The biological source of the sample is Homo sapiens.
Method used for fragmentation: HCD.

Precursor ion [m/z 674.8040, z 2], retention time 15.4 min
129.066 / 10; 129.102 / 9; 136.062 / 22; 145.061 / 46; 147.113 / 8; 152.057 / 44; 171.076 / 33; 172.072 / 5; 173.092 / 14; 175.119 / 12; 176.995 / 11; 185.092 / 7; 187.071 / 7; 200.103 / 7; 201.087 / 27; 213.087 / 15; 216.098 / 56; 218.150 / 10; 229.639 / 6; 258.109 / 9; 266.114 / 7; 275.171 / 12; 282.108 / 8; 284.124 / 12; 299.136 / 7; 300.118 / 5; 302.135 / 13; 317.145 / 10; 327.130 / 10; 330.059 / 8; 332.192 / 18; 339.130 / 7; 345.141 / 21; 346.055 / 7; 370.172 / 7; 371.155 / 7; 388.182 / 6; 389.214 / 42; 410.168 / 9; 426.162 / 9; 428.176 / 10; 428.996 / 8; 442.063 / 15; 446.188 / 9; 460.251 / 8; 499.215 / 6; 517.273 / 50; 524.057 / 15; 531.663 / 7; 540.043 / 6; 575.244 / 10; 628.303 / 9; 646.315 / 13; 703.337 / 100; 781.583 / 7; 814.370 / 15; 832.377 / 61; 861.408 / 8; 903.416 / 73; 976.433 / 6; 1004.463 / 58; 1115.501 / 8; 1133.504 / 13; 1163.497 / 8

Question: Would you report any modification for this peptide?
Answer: Yes, this peptide has deamidation on Q4.

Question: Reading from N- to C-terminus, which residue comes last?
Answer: K, that is, lysine.

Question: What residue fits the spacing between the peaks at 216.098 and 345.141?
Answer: The gap equals 129.043 and corresponds to glutamine (Q) with deamidation, which has a residue mass of 129.043.

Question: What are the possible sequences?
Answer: SGAQ(+0.98)TAEGEGAGGGAK, 99%

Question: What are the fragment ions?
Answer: 703.337: y9 | 903.416: y11 | 832.377: y10 | 1004.463: y12 | 216.098: b3 | 517.273: y7 | 145.061: b2 | 389.214: y5 | 201.087: int(AQ(+0.98)) | 345.141: b4 | 332.192: y4 | 814.370: y10-H2O | 173.092: int(TA) | 1133.504: y13 | 646.315: y8 | 302.135: int(AQ(+0.98)T) | 284.124: int(AQ(+0.98)T-H2O) | 275.171: y3 | 428.176: b5-H2O | 129.066: int(GA) | 327.130: b4-H2O | 317.145: a4 | 218.150: y2 | 446.188: b5 | 129.102: y1-H2O | 628.303: y8-H2O | 258.109: int(GAQ(+0.98)) | 460.251: y6 | 1115.501: y13-H2O | 147.113: y1 | 187.071: int(EG) | 499.215: b6-H2O | 172.072: int(GGG)

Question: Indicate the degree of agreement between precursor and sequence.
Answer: The mass error is +2.4 ppm, as the calculated m/z is 674.8024.

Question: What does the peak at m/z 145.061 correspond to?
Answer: What appears at m/z 145.061 is b2, namely the first 2 residues (SG), charge 1+.